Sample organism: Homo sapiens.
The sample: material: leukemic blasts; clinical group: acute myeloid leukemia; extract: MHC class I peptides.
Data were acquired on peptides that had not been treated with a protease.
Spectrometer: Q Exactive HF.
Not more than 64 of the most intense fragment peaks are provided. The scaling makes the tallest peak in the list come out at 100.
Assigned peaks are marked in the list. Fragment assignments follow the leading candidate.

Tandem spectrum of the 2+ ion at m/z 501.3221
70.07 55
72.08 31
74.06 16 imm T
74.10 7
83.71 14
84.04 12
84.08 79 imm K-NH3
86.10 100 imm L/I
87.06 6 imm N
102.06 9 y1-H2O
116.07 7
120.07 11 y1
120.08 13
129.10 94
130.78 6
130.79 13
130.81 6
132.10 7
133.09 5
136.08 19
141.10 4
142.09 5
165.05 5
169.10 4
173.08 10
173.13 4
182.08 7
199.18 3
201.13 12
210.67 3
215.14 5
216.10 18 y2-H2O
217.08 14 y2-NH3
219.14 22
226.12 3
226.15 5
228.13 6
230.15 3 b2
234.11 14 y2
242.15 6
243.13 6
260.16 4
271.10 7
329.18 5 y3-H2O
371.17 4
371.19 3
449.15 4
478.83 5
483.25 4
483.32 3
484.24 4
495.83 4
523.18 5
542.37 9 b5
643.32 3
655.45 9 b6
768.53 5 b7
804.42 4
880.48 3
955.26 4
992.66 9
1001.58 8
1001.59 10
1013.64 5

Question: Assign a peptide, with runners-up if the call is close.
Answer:
#1 KTKAIILNT [99%]

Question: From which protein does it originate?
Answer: Kynurenine--oxoglutarate transaminase 3 (KYAT3, Q6YP21), residues 207 to 215.

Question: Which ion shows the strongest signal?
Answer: The ion imm L/I gives the peak at m/z 86.10; it corresponds to the immonium ion of leucine or isoleucine.

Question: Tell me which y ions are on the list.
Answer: y1 and y2.